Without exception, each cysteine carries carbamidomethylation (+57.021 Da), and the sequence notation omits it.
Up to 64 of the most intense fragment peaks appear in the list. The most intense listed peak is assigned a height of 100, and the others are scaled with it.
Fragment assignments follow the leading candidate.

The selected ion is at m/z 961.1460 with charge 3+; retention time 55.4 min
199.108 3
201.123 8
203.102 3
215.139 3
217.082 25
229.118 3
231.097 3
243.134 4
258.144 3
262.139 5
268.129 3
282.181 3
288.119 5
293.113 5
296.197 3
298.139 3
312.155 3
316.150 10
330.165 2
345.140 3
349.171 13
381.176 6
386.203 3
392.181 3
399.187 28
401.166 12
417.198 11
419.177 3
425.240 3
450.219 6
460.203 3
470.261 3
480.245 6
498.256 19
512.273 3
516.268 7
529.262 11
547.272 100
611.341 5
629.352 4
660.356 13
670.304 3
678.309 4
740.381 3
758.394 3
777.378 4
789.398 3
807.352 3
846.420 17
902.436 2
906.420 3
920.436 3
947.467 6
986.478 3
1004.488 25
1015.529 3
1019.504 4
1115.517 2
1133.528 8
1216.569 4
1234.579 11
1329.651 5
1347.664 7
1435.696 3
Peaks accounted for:
mz,ion
199.108,PT internal
201.123,VT internal
203.102,TE-CO internal
215.139,LT internal
217.082,b2
229.118,EV internal
231.097,TE internal
243.134,LE internal
258.144,SGL internal
262.139,y2
288.119,TEG internal
293.113,YE internal
298.139,b3-H2O
312.155,EVT-H2O internal
316.150,b3
330.165,EVT internal
345.140,EGTG internal
349.171,y3
386.203,SGLQ internal
392.181,YEV internal
399.187,b4-H2O
401.166,PTSD internal
417.198,b4
450.219,y4
498.256,b5-H2O
516.268,b5
529.262,y5-H2O
547.272,y5
611.341,b6-H2O
629.352,b6
660.356,y6
740.381,b7-H2O
758.394,b7
789.398,y7
846.420,y8
947.467,y9
986.478,y10-H2O
1004.488,y10
1015.529,b10
1115.517,y11-H2O
1133.528,y11
1216.569,y12-H2O
1234.579,y12
1329.651,y13-H2O
1347.664,y13
1435.696,b13
Peptide matches:
1) SEVTVLESGLQYEVLTEGTGEIPTSDK (prob. 0.99)
Modified residues: none
Molecular formula: C124H201N29O49
Theoretical neutral mass: 2880.4128 Da
Error: +1.2 ppm
Source protein: Peptidyl-prolyl cis-trans isomerase (fklB, B6ELM8)
Location: 95-121
Neutral mass: 2880.416 Da
Residues whose order the peaks leave open: S1-E2, S8-L10, Q11-E13, D26-K27

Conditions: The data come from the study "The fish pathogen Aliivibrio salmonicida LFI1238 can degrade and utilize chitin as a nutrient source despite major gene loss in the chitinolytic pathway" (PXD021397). Organism(s): Aliivibrio salmonicida LFI1238. The sample: strain: LFI1238; medium: minimal medium with 1% beta-chitin as sole carbon source; time: mid-exponential phase. Proteolytic enzyme: trypsin. Recorded with HCD fragmentation (instrument: Q Exactive).